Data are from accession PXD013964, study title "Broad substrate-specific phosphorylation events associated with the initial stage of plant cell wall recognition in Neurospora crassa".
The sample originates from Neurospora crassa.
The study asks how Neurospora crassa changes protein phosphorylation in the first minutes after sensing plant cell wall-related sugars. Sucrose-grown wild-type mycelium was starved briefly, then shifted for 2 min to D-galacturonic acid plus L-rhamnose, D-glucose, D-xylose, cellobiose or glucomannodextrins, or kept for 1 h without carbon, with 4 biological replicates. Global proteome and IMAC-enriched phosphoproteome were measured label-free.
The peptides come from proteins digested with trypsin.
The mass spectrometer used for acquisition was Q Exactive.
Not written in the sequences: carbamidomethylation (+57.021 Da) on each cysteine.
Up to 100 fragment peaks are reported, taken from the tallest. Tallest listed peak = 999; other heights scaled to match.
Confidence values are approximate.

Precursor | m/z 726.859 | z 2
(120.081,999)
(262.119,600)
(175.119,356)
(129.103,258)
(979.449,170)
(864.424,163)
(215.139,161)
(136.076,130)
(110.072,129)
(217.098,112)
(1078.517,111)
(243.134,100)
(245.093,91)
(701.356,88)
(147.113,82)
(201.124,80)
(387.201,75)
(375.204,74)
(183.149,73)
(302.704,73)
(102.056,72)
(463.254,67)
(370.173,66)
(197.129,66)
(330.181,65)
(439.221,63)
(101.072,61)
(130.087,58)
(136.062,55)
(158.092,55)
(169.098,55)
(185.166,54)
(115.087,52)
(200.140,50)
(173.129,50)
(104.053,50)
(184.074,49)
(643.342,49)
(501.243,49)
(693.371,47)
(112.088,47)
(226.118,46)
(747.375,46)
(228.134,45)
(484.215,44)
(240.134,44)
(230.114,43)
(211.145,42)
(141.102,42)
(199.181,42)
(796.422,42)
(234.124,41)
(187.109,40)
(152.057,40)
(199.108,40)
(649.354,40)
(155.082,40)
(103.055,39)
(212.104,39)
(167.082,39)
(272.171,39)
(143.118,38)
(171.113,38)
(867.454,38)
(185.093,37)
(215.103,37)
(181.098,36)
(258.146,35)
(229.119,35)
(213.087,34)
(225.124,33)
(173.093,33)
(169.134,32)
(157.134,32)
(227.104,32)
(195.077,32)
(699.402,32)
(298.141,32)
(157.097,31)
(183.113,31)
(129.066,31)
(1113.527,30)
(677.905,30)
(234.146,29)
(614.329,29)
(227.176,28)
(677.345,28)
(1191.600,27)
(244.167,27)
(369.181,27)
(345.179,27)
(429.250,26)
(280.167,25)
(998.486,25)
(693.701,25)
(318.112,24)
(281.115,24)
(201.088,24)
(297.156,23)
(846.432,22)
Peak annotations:
m/z 175.119: y1
m/z 387.201: y3
m/z 501.243: y4
m/z 614.329: y5
m/z 701.356: y6
m/z 864.424: y7
m/z 979.449: y8
m/z 1078.517: y9
m/z 1191.600: y10
m/z 262.119: b2
m/z 375.204: b3
m/z 158.092: y1-NH3
m/z 370.173: y3-NH3
m/z 484.215: y4-NH3
m/z 245.093: b2-NH3
m/z 234.124: a2
m/z 173.129: internal SI-CO
m/z 183.113: internal SI-H2O
m/z 185.093: internal PD-CO
m/z 187.109: internal VD-CO
m/z 200.140: internal NI-CO
m/z 201.124: internal SI
m/z 212.104: internal NP
m/z 213.087: internal PD
m/z 215.103: internal VD
m/z 228.134: internal NI
m/z 112.088: Imm-R-NH3
m/z 120.081: Imm-F
m/z 136.076: Imm-Y
Peptide: FNIVDYSINPDR [99%]
PTMs: none
Intensity explained: 51%